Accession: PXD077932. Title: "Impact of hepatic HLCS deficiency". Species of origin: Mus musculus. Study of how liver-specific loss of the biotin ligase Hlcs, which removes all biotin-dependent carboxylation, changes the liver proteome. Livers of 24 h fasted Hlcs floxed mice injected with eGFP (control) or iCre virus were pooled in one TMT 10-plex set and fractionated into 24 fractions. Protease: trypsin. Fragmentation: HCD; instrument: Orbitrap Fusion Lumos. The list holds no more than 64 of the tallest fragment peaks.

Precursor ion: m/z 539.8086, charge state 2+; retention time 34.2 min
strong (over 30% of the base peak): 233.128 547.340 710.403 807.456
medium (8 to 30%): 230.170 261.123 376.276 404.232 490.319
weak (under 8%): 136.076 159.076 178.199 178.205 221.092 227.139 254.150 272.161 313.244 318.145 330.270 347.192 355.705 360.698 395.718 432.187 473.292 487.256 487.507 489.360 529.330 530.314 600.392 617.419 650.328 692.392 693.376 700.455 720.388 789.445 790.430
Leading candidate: SAIPYGNK(tmt) [99%]
Precursor mass error: +0.5 ppm
Intensity explained: 93%
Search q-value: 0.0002
Species: Mus musculus
Measured neutral mass: 1077.603 Da
Residues whose order the peaks leave open: S1-A2
Annotated peaks:
m/z 547.340: y3
m/z 710.403: y4
m/z 807.456: y5
m/z 233.128: int. PY-CO
m/z 404.232: y5 2+
m/z 230.170: intact tag
m/z 376.276: y1
m/z 490.319: y2
m/z 261.123: int. PY
m/z 136.076: immonium Y
m/z 159.076: b2
m/z 530.314: y3-NH3
m/z 318.145: int. PYG
m/z 693.376: y4-NH3
m/z 473.292: y2-NH3
m/z 355.705: y4 2+
m/z 395.718: y5-NH3 2+
m/z 272.161: b3
m/z 790.430: y5-NH3
m/z 347.192: y4-NH3 2+
m/z 529.330: y3-H2O
m/z 432.187: int. PYGN
m/z 692.392: y4-H2O
m/z 221.092: int. YG
m/z 254.150: b3-H2O